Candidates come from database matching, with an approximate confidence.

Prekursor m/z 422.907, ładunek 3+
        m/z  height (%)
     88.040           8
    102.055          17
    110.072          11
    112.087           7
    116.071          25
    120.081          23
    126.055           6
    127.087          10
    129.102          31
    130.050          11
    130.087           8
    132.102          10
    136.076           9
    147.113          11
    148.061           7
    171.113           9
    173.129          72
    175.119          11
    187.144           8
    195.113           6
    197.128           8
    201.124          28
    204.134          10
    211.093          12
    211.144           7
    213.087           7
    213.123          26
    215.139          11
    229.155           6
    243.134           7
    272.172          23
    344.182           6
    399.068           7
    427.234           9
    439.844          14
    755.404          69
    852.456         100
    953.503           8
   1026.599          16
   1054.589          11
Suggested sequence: SIITPPEKEPR
Conf.: almost certain, 99%
Other candidates: none in contention
Molecular formula: C56H95N15O18 | Measured neutral mass: 1265.699 Da | Order not fixed by the main ion series: S1-I2, P6-E9
Identified fragments:
imm. E: 102.055
imm. R-NH3: 112.087
a2: 173.129
y1: 175.119
int IT-CO: 187.144
int PP: 195.113
int IT-H2O: 197.128
b2: 201.124
int IT: 215.139
y2: 272.172
y6: 755.404
y7: 852.456
y8: 953.503

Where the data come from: The peptides come from proteins digested with trypsin. The experiment used Q Exactive as its mass spectrometer.